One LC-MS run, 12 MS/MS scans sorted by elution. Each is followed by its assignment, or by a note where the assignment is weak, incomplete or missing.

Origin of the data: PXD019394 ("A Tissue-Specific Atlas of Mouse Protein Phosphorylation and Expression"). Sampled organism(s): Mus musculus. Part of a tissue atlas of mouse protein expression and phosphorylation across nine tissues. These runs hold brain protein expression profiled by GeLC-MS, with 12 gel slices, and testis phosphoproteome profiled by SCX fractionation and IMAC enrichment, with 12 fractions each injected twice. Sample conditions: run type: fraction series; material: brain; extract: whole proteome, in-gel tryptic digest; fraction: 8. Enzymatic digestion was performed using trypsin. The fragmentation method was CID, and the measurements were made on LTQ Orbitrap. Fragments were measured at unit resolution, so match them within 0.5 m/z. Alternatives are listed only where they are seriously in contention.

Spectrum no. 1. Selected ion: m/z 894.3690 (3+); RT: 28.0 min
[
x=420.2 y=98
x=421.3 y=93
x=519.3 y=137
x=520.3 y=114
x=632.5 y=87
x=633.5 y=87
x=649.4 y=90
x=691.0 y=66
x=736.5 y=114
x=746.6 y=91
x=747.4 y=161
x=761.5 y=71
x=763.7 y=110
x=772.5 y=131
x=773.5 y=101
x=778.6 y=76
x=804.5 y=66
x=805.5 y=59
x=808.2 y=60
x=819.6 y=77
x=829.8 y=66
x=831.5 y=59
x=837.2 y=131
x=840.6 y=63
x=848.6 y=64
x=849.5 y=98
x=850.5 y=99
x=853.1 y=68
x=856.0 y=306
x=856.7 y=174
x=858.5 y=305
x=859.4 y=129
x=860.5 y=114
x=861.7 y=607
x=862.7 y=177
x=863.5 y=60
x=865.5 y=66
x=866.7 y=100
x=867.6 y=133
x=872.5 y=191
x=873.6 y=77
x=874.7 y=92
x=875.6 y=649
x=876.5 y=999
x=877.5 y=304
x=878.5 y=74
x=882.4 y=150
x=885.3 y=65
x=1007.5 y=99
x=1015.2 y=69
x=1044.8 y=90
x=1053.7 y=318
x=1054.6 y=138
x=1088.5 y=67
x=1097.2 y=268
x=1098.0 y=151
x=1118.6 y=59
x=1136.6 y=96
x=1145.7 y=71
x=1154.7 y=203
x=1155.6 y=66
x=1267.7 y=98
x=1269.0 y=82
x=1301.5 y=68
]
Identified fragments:
y4 519.3
y10^2 633.5
y11^2 691.0
y14^2 848.6
y23^3 856.0
y8 1007.5
y18^2 1053.7
y19^2 1097.2
y9 1136.6
y20^2 1154.7
b23^2 1267.7
Top candidate: N(deam)GSLDSPGKQDAEDEEDEEDEKDK isolated at M+1
Chance of being right: 85%
Neutral mass: 2680.085 Da (M+1 peak)
Order not shown by the fragments: G2-L4, P7-Q10, D11-E13, D17-D20, E21-D23

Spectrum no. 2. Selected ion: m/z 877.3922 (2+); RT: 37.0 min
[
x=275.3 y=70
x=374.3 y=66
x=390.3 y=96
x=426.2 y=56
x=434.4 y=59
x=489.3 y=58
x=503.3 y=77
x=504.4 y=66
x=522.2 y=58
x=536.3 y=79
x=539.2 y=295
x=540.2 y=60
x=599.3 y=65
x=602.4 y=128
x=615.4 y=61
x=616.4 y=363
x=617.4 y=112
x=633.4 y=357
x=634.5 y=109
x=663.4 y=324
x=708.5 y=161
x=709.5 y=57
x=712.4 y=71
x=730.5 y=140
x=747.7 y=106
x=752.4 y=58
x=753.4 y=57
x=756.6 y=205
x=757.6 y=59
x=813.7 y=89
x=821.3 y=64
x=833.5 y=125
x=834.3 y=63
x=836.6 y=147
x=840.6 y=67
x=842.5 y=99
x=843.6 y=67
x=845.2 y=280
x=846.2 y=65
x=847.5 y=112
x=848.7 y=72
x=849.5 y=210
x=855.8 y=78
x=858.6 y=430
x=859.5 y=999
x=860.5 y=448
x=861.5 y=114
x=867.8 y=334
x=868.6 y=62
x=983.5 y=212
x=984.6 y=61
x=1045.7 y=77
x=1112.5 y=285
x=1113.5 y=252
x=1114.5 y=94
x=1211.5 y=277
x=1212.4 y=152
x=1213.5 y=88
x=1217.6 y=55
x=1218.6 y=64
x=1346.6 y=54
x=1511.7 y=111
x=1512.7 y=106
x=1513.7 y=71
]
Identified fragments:
y3-NH3 390.3
b5-H2O 426.2
y4 536.3
y6 708.5
y6 13C 709.5
y14^2 756.6
y7 836.6
y8 983.5
y8 13C 984.6
y9 1112.5
y9 13C 1113.5
y10 1211.5
y10 13C 1212.4
b12 1218.6
y14 1511.7
y14 13C 1512.7
Top candidate: IQ(deam)GGSVVEM(ox)QGDEMTR
Chance of being right: 30%
Alternatives: IQGGSVVEM(ox)QGDEMTR isolated at M+1, probability 10%
Neutral mass: 1752.770 Da

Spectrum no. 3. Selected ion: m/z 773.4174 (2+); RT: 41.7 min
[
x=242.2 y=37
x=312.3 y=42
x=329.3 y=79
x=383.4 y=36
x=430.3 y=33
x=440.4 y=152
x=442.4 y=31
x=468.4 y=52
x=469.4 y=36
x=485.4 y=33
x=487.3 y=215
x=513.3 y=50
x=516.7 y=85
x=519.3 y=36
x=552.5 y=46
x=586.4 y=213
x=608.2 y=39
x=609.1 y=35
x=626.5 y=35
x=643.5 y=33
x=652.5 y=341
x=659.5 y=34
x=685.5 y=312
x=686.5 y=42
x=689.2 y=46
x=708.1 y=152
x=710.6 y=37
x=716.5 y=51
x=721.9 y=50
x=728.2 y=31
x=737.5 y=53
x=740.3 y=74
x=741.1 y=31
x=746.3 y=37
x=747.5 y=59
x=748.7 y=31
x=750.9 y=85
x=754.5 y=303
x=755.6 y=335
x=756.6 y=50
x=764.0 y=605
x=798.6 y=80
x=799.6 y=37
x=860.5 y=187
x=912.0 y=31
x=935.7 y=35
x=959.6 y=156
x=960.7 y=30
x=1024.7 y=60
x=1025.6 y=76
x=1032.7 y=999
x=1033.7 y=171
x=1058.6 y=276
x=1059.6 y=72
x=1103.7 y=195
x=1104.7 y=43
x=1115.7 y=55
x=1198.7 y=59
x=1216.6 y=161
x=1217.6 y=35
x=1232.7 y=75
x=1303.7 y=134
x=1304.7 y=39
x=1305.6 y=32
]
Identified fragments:
b2 242.2
y3-NH3 312.3
y3 329.3
y4 430.3
b4 442.4
y9^2 468.4
a5 485.4
y5 487.3
b5 513.3
y10^2 516.7
y11^2 552.5
y6 586.4
y13^2 652.5
y7 685.5
y7 13C 686.5
y14^2 716.5
b7 747.5
b7 13C 748.7
p-H2O^2 764.0
y8 798.6
y8 13C 799.6
b8 860.5
y9 935.7
b9 959.6
b9 13C 960.7
y10 1032.7
y10 13C 1033.7
b10 1058.6
b10 13C 1059.6
y11 1103.7
y11 13C 1104.7
b11 1115.7
b12-H2O 1198.7
b12 1216.6
b12 13C 1217.6
y12 1232.7
y13 1303.7
y13 13C 1304.7
Top candidate: LQAEAPHIVVGTPGR isolated at M+1
Chance of being right: 90%
Neutral mass: 1544.820 Da (M+1 peak)
Order not shown by the fragments: P13-R15

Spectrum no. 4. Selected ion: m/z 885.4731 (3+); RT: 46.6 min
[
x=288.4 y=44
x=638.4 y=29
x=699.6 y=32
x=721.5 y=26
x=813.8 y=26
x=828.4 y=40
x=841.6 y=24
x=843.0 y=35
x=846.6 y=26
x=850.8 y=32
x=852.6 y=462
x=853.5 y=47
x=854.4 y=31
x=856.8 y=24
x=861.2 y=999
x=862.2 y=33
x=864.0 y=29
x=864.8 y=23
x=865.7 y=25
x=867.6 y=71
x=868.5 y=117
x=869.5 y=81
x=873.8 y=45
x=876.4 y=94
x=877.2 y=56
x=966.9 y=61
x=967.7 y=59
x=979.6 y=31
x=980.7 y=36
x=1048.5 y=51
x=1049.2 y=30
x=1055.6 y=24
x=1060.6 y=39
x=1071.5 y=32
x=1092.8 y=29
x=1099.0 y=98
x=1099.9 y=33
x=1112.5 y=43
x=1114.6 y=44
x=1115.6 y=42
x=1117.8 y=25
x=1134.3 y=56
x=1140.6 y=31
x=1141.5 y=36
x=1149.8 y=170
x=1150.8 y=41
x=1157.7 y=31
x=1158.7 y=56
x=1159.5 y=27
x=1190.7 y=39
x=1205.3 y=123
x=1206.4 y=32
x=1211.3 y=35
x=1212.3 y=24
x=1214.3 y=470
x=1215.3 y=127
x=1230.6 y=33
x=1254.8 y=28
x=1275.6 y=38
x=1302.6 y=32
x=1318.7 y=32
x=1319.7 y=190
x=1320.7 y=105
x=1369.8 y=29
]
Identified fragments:
y22^3 852.6
b7-NH3 868.5
b7-NH3 13C 869.5
y7 876.4
y18^2 1048.5
y19^2 1099.0
y20^2 1149.8
y10 1158.7
y10 13C 1159.5
b21^2 1190.7
y21-H2O^2 1205.3
y21^2 1214.3
b22^2 1254.8
Top candidate: VKETTYYDVLGVKPNATQ(deam)EELKK
Chance of being right: 85%
Alternatives: VKETTYYDVLGVKPN(deam)ATQEELKK, probability 5%
Error: +4.7 ppm
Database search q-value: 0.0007
Neutral mass: 2653.397 Da
Order not shown by the fragments: Y6-K13, P14-A16, T17-L21

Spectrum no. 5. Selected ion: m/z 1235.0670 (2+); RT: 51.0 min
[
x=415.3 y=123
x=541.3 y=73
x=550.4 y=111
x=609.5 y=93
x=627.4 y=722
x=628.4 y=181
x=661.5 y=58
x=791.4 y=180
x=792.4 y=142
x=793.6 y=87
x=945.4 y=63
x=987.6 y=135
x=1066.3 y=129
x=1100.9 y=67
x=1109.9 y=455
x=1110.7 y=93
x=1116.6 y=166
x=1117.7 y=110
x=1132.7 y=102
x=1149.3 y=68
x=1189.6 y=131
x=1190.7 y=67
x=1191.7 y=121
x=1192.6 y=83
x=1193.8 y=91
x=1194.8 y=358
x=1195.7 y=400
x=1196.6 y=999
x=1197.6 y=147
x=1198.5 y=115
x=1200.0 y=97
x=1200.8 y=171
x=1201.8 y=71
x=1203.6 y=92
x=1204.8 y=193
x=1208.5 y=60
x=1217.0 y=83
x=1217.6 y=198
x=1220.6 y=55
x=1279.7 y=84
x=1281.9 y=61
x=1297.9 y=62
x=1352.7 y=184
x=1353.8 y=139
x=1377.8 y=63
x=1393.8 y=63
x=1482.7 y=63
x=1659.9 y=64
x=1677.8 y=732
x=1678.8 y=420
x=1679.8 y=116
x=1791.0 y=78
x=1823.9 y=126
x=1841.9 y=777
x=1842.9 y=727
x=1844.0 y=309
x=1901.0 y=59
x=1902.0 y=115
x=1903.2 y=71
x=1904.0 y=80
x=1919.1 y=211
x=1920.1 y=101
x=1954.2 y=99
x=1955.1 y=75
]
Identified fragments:
y4 415.3
b5 550.4
y6 627.4
y6 13C 628.4
b6-NH3 661.5
b7 791.4
b9 987.6
y20^2 1066.3
y21^2 1109.9
b10 1116.6
b10 13C 1117.7
y11 1132.7
y12 1189.6
y12 13C 1190.7
b11 1279.7
y13 1352.7
y13 13C 1353.8
b13 1393.8
y16-H2O 1659.9
y16 1677.8
y16 13C 1678.8
y17 1791.0
b17-H2O 1823.9
b17 1841.9
b17 13C 1842.9
y18-H2O 1901.0
y18-NH3 1902.0
y18 1919.1
y18 13C 1920.1
Top candidate: HISPDQLPVEYGGTMTDPDGNPK isolated at M+1
Chance of being right: 90%
Neutral mass: 2468.119 Da (M+1 peak)
Order not shown by the fragments: H1-I2, P4-D5, P8-V9, T14-D17, P18-D19, G20-K23

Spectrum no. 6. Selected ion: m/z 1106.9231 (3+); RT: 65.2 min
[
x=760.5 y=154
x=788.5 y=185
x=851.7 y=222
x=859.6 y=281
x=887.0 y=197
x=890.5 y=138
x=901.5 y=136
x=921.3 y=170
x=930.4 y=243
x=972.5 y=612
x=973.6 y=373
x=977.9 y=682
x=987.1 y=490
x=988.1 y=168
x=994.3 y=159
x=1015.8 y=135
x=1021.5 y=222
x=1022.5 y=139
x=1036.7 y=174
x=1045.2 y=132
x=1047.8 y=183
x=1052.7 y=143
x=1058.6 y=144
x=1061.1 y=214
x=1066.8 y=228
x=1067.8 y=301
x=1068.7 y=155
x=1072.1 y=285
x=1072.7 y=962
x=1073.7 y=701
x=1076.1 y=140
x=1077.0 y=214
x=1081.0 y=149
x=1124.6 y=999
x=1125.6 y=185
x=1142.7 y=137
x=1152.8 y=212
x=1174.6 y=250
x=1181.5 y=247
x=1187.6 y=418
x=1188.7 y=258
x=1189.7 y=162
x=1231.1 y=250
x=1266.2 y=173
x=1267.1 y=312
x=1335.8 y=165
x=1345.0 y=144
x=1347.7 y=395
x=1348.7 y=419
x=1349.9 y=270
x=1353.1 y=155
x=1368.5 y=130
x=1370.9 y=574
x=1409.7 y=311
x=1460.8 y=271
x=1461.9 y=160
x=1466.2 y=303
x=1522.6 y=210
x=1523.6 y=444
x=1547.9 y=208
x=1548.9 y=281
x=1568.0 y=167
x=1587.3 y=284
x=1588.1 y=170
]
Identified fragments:
b7 788.5
b8 859.6
y27^3 890.5
y9 901.5
b18-H2O^2 921.3
b18^2 930.4
b9 972.5
b9 13C 973.6
b30^3 or b19-H2O^2 977.9
y11 1015.8
b20^2 1066.8
y12 1072.7
y12 13C 1073.7
b21^2 1124.6
b22^2 1152.8
y24^2 1174.6
b23^2 1181.5
y13 1187.6
y13 13C 1188.7
y25^2 1231.1
y26^2 1266.2
y14 1347.7
y14 13C 1348.7
b28^2 1353.1
y15 1460.8
y15 13C 1461.9
b30^2 1466.2
b31^2 1522.6
y16 1547.9
b32^2 1587.3
Top candidate: IVVHMAHALKPGEFGLASIC(cam)N(deam)GGGGASALLIEK
Chance of being right: 95%
Error: +6.3 ppm
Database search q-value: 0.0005
Neutral mass: 3317.747 Da
Order not shown by the fragments: I1-A6, K10-A17, G25-A28

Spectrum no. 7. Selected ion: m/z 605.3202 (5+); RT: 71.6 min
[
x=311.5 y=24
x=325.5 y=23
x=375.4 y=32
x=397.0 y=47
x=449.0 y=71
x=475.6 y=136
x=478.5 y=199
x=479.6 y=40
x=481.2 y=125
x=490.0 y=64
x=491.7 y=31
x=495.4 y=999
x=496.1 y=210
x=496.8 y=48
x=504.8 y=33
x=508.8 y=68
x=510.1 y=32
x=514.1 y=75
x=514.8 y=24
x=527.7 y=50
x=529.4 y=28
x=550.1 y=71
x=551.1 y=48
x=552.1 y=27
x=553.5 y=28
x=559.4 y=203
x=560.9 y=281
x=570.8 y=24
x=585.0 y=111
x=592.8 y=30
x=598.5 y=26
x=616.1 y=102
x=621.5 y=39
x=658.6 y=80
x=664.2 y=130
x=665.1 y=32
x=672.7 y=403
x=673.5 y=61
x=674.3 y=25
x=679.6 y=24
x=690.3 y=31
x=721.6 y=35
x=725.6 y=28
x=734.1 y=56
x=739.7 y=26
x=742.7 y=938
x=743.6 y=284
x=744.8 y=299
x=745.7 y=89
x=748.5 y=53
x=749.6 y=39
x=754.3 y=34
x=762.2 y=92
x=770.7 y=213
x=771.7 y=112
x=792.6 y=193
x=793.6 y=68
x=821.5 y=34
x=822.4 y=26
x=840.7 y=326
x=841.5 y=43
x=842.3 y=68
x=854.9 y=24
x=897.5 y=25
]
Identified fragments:
y15^3 495.4
b5 550.1
b11^2 559.4
y17^3 560.9
y12^2 585.0
b12^2 616.1
b13^2 672.7
y15^2 742.7
b15^2 770.7
y17^2 840.7
y9 842.3
Top candidate: HIADLAGNPEVILPVPAFNVIN(deam)GGSHAGNK
Chance of being right: 70%
Alternatives: HIADLAGNPEVILPVPAFNVINGGSHAGN(deam)K, probability 5%; HIADLAGNPEVILPVPAFN(deam)VINGGSHAGNK, probability 5%
Neutral mass: 3021.565 Da

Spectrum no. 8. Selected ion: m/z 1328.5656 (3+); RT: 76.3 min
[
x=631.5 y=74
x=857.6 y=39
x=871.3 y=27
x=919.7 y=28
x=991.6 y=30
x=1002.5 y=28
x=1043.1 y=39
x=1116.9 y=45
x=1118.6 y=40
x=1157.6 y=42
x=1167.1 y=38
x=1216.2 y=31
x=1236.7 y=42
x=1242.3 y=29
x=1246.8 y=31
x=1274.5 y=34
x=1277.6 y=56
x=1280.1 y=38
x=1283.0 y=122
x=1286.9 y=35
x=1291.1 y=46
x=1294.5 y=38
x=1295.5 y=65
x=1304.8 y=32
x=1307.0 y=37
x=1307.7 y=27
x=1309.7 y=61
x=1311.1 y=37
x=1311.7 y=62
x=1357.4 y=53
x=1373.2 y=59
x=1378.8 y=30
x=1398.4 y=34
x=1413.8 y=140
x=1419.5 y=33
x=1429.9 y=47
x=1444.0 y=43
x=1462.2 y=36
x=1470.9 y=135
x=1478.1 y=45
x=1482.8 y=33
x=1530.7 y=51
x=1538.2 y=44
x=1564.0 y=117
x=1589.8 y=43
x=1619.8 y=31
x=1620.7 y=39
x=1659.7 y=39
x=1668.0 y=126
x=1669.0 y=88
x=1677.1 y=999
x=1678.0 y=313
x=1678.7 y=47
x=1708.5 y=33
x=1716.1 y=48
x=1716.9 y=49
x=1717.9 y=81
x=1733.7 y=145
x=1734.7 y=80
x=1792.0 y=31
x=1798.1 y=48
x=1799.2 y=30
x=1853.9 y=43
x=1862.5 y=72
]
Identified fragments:
b5 631.5
b9 1157.6
y23^2 1283.0
y25^2 1413.8
b11 1419.5
y26^2 1470.9
y12 1482.8
y27^2 or b27^2 1564.0
y29^2 1677.1
y30^2 or b15-H2O 1733.7
Top candidate: C(cam)VEELPEWNFDGSSTFQSEGSN(deam)SDM(ox)YLHPVAMFR
Chance of being right: 25%
Alternatives: C(cam)VEELPEWNFDGSSTFQ(deam)SEGSNSDM(ox)YLHPVAMFR, probability 5%
Neutral mass: 3982.675 Da

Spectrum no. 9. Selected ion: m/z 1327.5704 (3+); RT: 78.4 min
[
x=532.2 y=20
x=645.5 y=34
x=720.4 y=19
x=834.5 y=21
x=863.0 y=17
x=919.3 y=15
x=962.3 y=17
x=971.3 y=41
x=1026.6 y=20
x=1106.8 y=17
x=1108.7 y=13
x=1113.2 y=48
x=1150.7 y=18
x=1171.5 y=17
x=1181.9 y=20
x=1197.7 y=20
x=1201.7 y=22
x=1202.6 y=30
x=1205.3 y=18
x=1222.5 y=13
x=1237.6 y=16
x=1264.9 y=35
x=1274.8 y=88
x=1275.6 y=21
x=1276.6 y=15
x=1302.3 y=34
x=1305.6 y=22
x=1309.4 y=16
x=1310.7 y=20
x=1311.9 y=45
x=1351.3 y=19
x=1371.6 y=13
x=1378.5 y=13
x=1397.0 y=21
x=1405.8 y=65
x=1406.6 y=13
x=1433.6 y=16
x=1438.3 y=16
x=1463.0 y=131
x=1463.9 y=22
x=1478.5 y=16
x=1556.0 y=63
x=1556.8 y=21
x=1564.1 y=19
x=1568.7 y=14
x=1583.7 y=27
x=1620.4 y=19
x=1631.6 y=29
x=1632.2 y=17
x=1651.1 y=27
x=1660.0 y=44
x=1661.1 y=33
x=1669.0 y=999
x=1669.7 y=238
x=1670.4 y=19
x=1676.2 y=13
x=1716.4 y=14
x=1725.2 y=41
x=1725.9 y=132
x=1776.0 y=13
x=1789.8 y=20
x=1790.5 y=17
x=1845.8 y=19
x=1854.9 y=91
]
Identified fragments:
b4 532.2
b5 645.5
y17^2 971.3
y29^3 1113.2
y21^2 1202.6
y10 1264.9
y23^2 1274.8
y25-H2O^2 1397.0
y26^2 1463.0
y27^2 1556.0
b28^2 1631.6
y14-NH3 1651.1
y29-H2O^2 1660.0
y29^2 1669.0
y15 1725.2
Top candidate: C(pam)VEELPEWNFDGSSTFQSEGSNSDMYLHPVAMFR
Chance of being right: 40%
Neutral mass: 3979.689 Da

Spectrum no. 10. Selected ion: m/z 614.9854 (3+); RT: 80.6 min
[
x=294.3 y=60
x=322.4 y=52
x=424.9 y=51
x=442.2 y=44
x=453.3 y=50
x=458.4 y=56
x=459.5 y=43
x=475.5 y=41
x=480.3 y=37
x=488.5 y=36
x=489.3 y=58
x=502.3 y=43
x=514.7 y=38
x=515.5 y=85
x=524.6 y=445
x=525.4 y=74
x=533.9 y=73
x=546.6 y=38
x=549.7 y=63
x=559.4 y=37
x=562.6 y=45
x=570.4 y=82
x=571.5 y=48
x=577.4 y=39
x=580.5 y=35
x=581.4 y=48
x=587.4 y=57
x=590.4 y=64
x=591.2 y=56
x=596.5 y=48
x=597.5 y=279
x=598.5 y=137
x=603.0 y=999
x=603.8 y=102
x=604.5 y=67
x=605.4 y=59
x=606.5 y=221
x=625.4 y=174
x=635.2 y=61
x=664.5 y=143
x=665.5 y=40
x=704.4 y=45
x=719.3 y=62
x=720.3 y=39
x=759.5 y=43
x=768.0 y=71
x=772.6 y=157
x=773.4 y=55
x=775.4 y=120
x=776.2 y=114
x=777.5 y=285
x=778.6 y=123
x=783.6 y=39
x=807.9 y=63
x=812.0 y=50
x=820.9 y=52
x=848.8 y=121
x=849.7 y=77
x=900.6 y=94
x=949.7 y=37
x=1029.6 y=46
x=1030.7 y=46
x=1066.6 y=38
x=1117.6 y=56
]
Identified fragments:
y2 294.3
y8^2 475.5
b11-H2O^2 524.6
y5 664.5
y5 13C 665.5
y6-H2O 759.5
b15^2 775.4
y6 777.5
y6 13C 778.6
b16^2 or y7 848.8
y8 949.7
b11 1066.6
Top candidate: MAATFIGN(deam)STAIQELFK
Chance of being right: 60%
Neutral mass: 1841.934 Da

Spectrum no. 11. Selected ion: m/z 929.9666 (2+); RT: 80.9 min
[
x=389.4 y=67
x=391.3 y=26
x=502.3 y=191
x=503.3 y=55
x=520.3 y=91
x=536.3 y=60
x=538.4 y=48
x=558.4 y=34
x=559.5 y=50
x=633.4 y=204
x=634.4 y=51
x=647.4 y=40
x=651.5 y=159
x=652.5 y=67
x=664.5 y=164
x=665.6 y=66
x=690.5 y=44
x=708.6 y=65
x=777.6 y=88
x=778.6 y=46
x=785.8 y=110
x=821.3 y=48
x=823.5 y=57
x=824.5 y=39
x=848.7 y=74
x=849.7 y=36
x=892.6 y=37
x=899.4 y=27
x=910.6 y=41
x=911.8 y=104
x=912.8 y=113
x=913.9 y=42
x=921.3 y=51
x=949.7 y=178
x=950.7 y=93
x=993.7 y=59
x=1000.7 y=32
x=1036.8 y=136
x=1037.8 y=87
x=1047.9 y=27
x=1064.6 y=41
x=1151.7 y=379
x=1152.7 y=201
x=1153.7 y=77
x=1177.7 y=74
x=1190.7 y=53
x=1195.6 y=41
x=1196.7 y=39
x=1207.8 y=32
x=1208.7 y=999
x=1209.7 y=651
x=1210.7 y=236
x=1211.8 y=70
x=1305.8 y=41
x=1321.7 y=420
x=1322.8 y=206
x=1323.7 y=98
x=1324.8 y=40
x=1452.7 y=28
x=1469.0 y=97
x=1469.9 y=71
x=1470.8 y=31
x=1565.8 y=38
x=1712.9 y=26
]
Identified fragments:
y3-H2O 389.4
b4 391.3
b5-H2O 520.3
y4 536.3
b5 538.4
b6-H2O 633.4
b6-H2O 13C 634.4
y5-NH3 647.4
b6 651.5
b6 13C 652.5
y5 664.5
y5 13C 665.6
b7-H2O 690.5
b7 708.6
y6 777.6
y6 13C 778.6
y14^2 785.8
y15^2 821.3
b8 823.5
y7 848.7
y7 13C 849.7
b9-H2O 892.6
b9 910.6
p-H2O^2 921.3
y8 949.7
y8 13C 950.7
b10-H2O 993.7
y9 1036.8
y9 13C 1037.8
b11-H2O 1064.6
y10 1151.7
y10 13C 1152.7
b12-H2O 1177.7
y11-H2O 1190.7
b12 1195.6
b12 13C 1196.7
y11 1208.7
y11 13C 1209.7
b13-H2O 1305.8
y12 1321.7
y12 13C 1322.8
b14 1452.7
y13 1469.0
y13 13C 1469.9
b15 1565.8
b16 1712.9
Top candidate: M(ox)AATFIGN(deam)STAIQELFK
Chance of being right: 99%
Error: +0.2 ppm
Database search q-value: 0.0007
Neutral mass: 1857.919 Da
Order not shown by the fragments: M1-A2

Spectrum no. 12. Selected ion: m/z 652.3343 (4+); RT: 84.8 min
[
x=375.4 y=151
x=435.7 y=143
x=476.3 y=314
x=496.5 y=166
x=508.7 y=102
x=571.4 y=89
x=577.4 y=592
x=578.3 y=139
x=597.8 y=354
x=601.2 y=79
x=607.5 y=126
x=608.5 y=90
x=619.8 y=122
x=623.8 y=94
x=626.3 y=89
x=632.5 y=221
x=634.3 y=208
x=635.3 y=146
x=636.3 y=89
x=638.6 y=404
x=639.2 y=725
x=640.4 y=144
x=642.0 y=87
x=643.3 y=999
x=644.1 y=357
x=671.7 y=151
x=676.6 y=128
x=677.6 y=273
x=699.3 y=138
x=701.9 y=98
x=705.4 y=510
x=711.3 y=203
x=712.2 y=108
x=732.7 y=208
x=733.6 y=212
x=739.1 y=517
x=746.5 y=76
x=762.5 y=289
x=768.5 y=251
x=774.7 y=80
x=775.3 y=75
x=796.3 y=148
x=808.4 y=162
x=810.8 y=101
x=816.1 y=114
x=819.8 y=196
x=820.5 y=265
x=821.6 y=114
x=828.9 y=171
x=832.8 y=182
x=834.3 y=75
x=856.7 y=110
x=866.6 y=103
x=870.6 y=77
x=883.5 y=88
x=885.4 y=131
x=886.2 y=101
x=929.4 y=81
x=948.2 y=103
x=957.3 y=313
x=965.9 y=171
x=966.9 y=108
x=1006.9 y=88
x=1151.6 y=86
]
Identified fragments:
y3 375.4
y4 476.3
y5 577.4
y5 13C 578.3
y6 676.6
b13^2 699.3
y7 733.6
y23^3 808.4
y8 820.5
y8 13C 821.6
b19-H2O^2 957.3
Top candidate: LATPTYGDLN(deam)HLVSATMSGVTTSLR
Chance of being right: 75%
Neutral mass: 2605.308 Da